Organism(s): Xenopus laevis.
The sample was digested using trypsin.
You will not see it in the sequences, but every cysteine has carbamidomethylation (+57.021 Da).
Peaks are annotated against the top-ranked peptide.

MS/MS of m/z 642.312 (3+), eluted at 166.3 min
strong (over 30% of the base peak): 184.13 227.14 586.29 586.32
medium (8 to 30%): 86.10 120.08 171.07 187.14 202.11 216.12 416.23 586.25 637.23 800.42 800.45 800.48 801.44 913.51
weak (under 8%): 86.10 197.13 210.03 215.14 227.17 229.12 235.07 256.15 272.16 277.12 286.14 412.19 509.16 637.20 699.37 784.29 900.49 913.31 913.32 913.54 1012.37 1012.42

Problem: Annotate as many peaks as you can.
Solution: imm L/I = 86.10; imm F = 120.08; b2-CH4SO = 171.07; b2 = 235.07; y2-NH3 = 286.14; internal-PWQ = 412.19; b4 = 509.16; y4 = 586.32; b5 = 637.20; y5 = 699.37; b6 = 784.29; y6 = 800.45; b7 = 913.32; y7 = 913.54; b8 = 1012.37

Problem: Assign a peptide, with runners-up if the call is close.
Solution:
#1 SM[Oxidation]NCQFEVLTIPWQR [very high, 99%]

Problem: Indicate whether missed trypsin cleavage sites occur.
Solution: None present.

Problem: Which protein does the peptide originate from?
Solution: Cystatin (cst3.L, Q4ZJ77), residues 109 to 123 (other genes whose proteins hold it: 1).

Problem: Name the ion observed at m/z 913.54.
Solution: The identity of the m/z 913.54 peak is y7: the last 7 residues (LTIPWQR), charge 1+.